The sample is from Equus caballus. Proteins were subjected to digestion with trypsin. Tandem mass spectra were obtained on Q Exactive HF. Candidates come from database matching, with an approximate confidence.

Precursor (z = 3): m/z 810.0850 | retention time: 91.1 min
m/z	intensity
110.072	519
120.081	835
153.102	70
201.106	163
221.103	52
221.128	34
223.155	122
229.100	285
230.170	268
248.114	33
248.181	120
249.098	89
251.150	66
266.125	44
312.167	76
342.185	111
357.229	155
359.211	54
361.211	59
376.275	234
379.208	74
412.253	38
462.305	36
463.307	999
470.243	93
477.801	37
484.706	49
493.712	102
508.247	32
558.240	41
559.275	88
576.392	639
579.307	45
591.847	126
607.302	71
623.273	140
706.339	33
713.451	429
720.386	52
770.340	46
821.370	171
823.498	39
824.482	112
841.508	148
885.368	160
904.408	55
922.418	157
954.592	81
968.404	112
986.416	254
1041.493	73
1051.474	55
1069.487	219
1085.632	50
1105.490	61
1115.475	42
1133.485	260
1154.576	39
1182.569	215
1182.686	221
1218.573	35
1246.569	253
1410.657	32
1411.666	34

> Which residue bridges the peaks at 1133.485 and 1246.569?
Gap 113.084: leucine or isoleucine (L/I), residue mass 113.084.

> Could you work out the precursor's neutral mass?
Subtract 1.00728 from the m/z and multiply the result by 3: 2427.233 Da.

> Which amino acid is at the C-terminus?
It is lysine (K).

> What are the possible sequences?
1. [TMT6plex]-MM[Oxidation]DFDTFLPMLQHISK[TMT6plex] | strong, 95%

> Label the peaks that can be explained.
376.275 [y1] | 463.307 [y2] | 576.392 [y3] | 713.451 [y4] | 357.229 [y4^2] | 841.508 [y5] | 954.592 [y6] | 477.801 [y6^2] | 1085.632 [y7] | 1182.686 [y8] | 591.847 [y8^2] | 361.211 [b1] | 508.247 [b2] | 623.273 [b3] | 770.340 [b4] | 885.368 [b5] | 986.416 [b6] | 1133.485 [b7] | 1246.569 [b8] | 223.155 [y2-H2O^2] | 823.498 [y5-H2O] | 824.482 [y5-NH3] | 412.253 [y5-H2O^2] | 559.275 [b3-CH4SO] | 706.339 [b4-CH4SO] | 821.370 [b5-CH4SO] | 922.418 [b6-CH4SO] | 968.404 [b6-H2O] | 1069.487 [b7-CH4SO] | 1115.475 [b7-H2O] | 1182.569 [b8-CH4SO] | 1410.657 [b10-CH4SO] | 1105.490 [a7] | 1218.573 [a8] | 201.106 [internal PM-CO] | 229.100 [internal PM] | 251.150 [internal HI] | 266.125 [internal QH] | 342.185 [internal LPM] | 379.208 [internal LQH] | 470.243 [internal PMLQ] | 607.302 [internal PMLQH] | 720.386 [internal PMLQHI] | 110.072 [H immonium] | 120.081 [F immonium] | 230.170 [whole tag] | 1411.666 [b10-CH4SO M+1]

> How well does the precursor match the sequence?
By calculation the m/z is 810.0875, which means an error of -3.1 ppm.

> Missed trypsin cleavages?
No site was missed.